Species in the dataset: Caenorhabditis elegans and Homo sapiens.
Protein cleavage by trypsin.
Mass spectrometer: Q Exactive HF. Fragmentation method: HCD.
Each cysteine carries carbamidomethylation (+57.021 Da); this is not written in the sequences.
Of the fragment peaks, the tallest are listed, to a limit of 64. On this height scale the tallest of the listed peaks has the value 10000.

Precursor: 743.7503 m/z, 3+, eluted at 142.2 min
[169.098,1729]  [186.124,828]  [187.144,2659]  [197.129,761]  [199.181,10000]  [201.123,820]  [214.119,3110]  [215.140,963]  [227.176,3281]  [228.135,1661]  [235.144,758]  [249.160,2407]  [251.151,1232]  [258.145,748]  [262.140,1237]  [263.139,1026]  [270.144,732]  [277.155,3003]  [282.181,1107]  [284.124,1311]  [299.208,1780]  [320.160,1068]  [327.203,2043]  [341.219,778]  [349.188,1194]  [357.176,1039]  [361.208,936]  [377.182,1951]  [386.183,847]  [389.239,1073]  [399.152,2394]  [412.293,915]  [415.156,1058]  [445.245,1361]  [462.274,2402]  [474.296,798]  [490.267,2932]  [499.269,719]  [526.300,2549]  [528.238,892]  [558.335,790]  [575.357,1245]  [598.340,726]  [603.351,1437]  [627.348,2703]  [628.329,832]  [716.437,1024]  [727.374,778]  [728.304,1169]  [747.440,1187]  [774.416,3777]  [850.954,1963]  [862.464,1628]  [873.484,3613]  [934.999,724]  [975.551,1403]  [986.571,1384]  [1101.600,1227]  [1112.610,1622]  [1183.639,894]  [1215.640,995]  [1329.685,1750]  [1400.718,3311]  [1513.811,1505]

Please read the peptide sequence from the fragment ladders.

The 3+ precursor at m/z 743.7503 corresponds to a neutral mass of 2228.229 Da.

y ladder, starting at 19.018 for water plus a proton, read from the C-terminus:
y? 389.239: +370.221 = a stretch of undetermined residues
y? 526.300: +137.061 = H
y? 627.348: +101.048 = T
y? 774.416: +147.068 = F
y? 873.484: +99.068 = V
y? 986.571: +113.087 = L/I
y? 1101.600: +115.029 = D
y? 1215.640: +114.040 = N
y? 1329.685: +114.045 = N
y? 1400.718: +71.033 = A
y? 1513.811: +113.093 = L/I
Delta mass, final y ion to intact peptide (MH+): 715.43 = a stretch of undetermined residues

b-ion ladder, read starting at the N-terminus, from a single proton (1.007):
b2 227.176: +226.169 = tentatively L/I + L/I
b? 341.219: +114.043 = tentatively N, or G + G
b? 603.351: +262.132 = a gap, perhaps V + Y
b? 716.437: +113.086 = L/I

Partial sequence: <226.169><114.043><262.132>LLANNDLVFTH<370.221>. L stands for leucine or isoleucine, which have the same mass.

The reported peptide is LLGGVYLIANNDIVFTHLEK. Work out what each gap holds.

LL accounts for the 226.169 gap (calc. 226.168).
GG accounts for the 114.043 gap (calc. 114.043).
VY accounts for the 262.132 gap (calc. 262.132).
LEK accounts for the 370.221 gap (calc. 370.222).
Total: 2228.221 Da calculated, 2228.229 Da from the precursor.

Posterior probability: 99%
Assigned peaks:
mz,ion
389.239,y3
526.300,y4
627.348,y5
774.416,y6
873.484,y7
986.571,y8
1101.600,y9
1215.640,y10
1329.685,y11
1400.718,y12
1513.811,y13
227.176,b2
341.219,b4
603.351,b6
716.437,b7
258.145,y2-H2O
199.181,a2
575.357,a6
214.119,int(GGV)
228.135,int(LGG)
320.160,int(GVY)
327.203,int(LGGV)
377.182,int(GGVY)
386.183,int(FTH)
415.156,int(ANND)
499.269,int(FTHL)